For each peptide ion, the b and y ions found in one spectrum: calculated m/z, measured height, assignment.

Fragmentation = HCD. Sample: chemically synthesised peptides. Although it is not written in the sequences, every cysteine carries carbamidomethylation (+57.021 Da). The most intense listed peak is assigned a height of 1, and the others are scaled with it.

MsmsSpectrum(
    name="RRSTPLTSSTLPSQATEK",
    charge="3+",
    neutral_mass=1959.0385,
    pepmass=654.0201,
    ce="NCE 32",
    Mz=np.array([147.113,200.624,251.148,276.155,356.217,377.203,380.695,406.741,437.237,448.240,450.257,493.773,544.296,576.299,600.838,649.365,663.331,692.881,711.426,756.910,760.384,792.429,842.952,873.468,907.474,974.515,1061.547,1148.579,1200.670,1249.627]),
    intensity=np.array([0.230,0.010,0.030,0.150,0.070,0.220,0.120,0.080,0.030,0.110,0.070,0.100,0.400,0.040,1.000,0.050,0.070,0.200,0.030,0.410,0.670,0.310,0.190,0.080,0.400,0.070,0.040,0.050,0.030,0.030]),
    assignment=["y1","b3++","b4++","y2","b6++","y3","y7++","b7++","y8++","y4","b8++","b9++","b10++","y5","b11++","b12++","y6","b13++","b6","b14++","y7","b15++","b16++","y8","b17++","y9","y10","y11","b11","y12"]
)

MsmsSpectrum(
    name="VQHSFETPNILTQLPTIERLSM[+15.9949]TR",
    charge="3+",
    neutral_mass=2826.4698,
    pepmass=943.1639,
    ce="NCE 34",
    Mz=np.array([175.119,212.105,228.134,276.167,365.193,390.213,452.225,599.294,610.327,623.318,728.336,730.898,781.422,829.384,837.964,894.506,951.527,1000.054,1040.480,1050.578,1115.099,1153.564,1188.633,1219.646,1232.149,1300.679]),
    intensity=np.array([0.309,0.182,0.255,0.073,1.000,0.036,0.345,0.127,0.091,0.036,0.182,0.055,0.127,0.109,0.127,0.036,0.036,0.964,0.091,0.400,0.327,0.036,0.436,0.055,0.727,0.164]),
    assignment=["y1","y3++","b2","y2","b3","y6++","b4","b5","y10++","y5","b6","y12++","y13++","b7","y14++","y15++","y16++","y17++","b9","y18++","y19++","b10","y20++","y10","y21++","y22++"]
)

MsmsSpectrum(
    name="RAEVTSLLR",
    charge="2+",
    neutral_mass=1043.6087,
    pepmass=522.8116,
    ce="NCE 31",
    Mz=np.array([175.119,228.146,288.203,357.188,379.214,401.287,435.756,456.257,488.319,557.304,589.367,644.336,688.435,757.420,817.478,870.504,888.515]),
    intensity=np.array([1.000,0.040,0.040,0.160,0.030,0.020,0.010,0.040,0.080,0.130,0.080,0.170,0.180,0.430,0.110,0.450,0.270]),
    assignment=["y1","b2","y2","b3","b7++","y3","b8++","b4","y4","b5","y5","b6","y6","b7","y7","b8","y8"]
)